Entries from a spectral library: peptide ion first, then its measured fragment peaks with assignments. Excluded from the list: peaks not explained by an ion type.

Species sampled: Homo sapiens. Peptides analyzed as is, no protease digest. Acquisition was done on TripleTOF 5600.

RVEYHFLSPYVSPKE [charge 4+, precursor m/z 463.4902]
[120.078 30] b2-NH3++
[120.082 20] immonium F
[276.156 17] y2
[373.208 24] y3
[385.217 13] b3
[460.238 59] y4
[473.251 23] b7++
[507.757 67] b8-H2O++
[516.758 33] b8++
[541.308 14] y5-H2O
[548.277 36] b4
[559.306 88] y5
[646.824 71] b10++
[657.345 16] a5
[685.337 100] b5
[832.421 61] b6
[945.503 47] b7
[1014.529 18] b8-H2O
[1032.530 13] b8
[1111.566 37] b9-H2O
[1292.665 74] b10
Conf.: high, 99%